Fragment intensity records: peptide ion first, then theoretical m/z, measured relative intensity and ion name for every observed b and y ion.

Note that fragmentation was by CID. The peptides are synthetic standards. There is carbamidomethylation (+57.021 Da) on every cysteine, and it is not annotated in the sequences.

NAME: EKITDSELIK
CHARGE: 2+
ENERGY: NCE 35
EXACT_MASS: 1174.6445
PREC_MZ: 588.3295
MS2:
258.145 | 0.076 b2+
260.197 | 0.070 y2+
371.229 | 0.291 b3+
373.281 | 0.096 y3+
458.735 | 0.012 b8++
459.761 | 0.013 y8++
472.277 | 0.044 b4+
502.324 | 0.034 y4+
515.277 | 0.016 b9++
523.808 | 0.269 y9++
587.304 | 0.001 b5+
674.336 | 0.008 b6+
704.383 | 0.262 y6+
803.378 | 0.028 b7+
805.430 | 0.942 y7+
916.462 | 0.034 b8+
918.514 | 1.000 y8+
1029.546 | 0.097 b9+
1046.609 | 0.001 y9+
$$$$

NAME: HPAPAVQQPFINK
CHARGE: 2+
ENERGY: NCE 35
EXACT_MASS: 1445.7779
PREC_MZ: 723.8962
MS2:
235.119 | 0.322 b2+
261.156 | 0.053 y2+
306.156 | 0.048 b3+
351.190 | 0.003 b7++
374.240 | 0.025 y3+
403.209 | 0.001 b4+
415.219 | 0.003 b8++
463.746 | 0.014 b9++
474.246 | 0.008 b5+
521.308 | 0.008 y4+
537.280 | 0.010 b10++
571.322 | 0.274 y10++
573.314 | 0.008 b6+
593.822 | 0.027 b11++
606.840 | 0.136 y11++
618.361 | 0.167 y5+
650.844 | 0.018 b12++
655.367 | 0.720 y12++
701.373 | 0.028 b7+
746.420 | 0.019 y6+
829.432 | 0.111 b8+
874.478 | 0.055 y7+
926.484 | 0.005 b9+
973.547 | 0.025 y8+
1044.584 | 0.017 y9+
1073.553 | 0.035 b10+
1141.636 | 0.688 y10+
1186.637 | 0.115 b11+
1212.674 | 1.000 y11+
1300.680 | 0.022 b12+
1309.726 | 0.069 y12+
$$$$

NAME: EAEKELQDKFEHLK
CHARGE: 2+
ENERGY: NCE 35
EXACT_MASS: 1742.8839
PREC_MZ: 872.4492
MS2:
260.197 | 0.022 y2+
330.130 | 0.018 b3+
397.256 | 0.117 y3+
458.225 | 0.029 b4+
472.222 | 0.001 b8++
526.298 | 0.082 y4+
536.269 | 0.003 b9++
579.319 | 0.020 y9++
587.267 | 0.065 b5+
643.841 | 0.058 y10++
673.367 | 0.200 y5+
674.325 | 0.076 b11++
700.351 | 0.127 b6+
707.888 | 0.324 y11++
742.854 | 0.111 b12++
772.409 | 0.111 y12++
799.396 | 1.000 b13++
801.462 | 0.487 y6+
828.410 | 0.060 b7+
916.489 | 0.206 y7+
943.437 | 0.266 b8+
1044.547 | 0.141 y8+
1071.532 | 0.078 b9+
1157.631 | 0.259 y9+
1218.600 | 0.047 b10+
1286.674 | 0.197 y10+
1347.643 | 0.127 b11+
1414.769 | 0.016 y11+
1484.702 | 0.051 b12+
1543.812 | 0.004 y12+
1597.786 | 0.011 b13+
1614.849 | 0.001 y13+
$$$$